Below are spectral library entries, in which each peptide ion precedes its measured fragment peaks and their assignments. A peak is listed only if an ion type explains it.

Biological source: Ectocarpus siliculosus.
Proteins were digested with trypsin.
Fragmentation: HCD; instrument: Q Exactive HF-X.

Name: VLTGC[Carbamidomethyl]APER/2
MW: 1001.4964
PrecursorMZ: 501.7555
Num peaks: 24
70.066 15 immonium P
72.082 41 immonium V
74.060 5 immonium T
84.045 30 immonium E-18
86.097 65 immonium L/I
102.055 6 immonium E
131.081 10 int. TG-28
133.043 5 immonium C(cam)
159.076 8 int. TG
175.119 33 y1
185.165 100 a2
187.144 33 int. LT-28
213.160 41 b2
215.139 25 int. LT
316.642 5 y5^2+
384.189 9 y3-17
401.216 14 y3
443.214 14 y8-18^2+
472.252 15 y4
492.754 8 precursor-18^2+
632.281 15 y5
689.303 37 y6
790.352 97 y7
903.428 6 y8
How sure: 99%

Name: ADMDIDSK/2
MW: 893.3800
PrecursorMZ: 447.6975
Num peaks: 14
84.082 30 immonium K-17
86.097 30 immonium L/I
104.054 61 immonium M
129.103 100 y1-18
130.086 16 y1-17
147.113 74 y1
159.077 67 a2
187.072 51 b2
216.134 16 y2-18
234.146 63 y2
349.172 29 y3
462.258 29 y4
577.283 39 y5
708.330 26 y6
How sure: 99%

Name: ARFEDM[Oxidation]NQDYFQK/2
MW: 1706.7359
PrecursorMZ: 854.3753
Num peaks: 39
120.081 27 immonium F
129.103 24 y1-18
130.087 13 y1-17
136.076 26 immonium Y
147.113 22 y1
211.120 9 b2-17
228.146 7 b2
257.161 20 y2-18
258.145 31 y2-17
275.172 20 y2
276.135 11 int. FQ
422.241 23 y3
504.259 9 b4
553.713 5 b9-17^2+
562.227 12 b9^2+
568.278 3 y4-17
585.306 27 y4
591.289 4 a5
619.285 31 b5
643.761 4 b10^2+
700.331 5 y5
766.319 4 b6
822.378 100 precursor-64^2+
845.369 5 precursor-18^2+
845.865 14 precursor-17^2+
880.362 5 b7
944.420 4 b8-64
1008.427 7 b8
1025.475 6 y8-64
1059.449 29 b9-64
1089.467 6 y8
1123.450 36 b9
1222.517 12 b10-64
1286.514 20 b10
1369.583 12 b11-64
1405.593 6 a11
1433.583 18 b11
1561.645 6 b12
1562.637 7 b12 M+1
How sure: 99%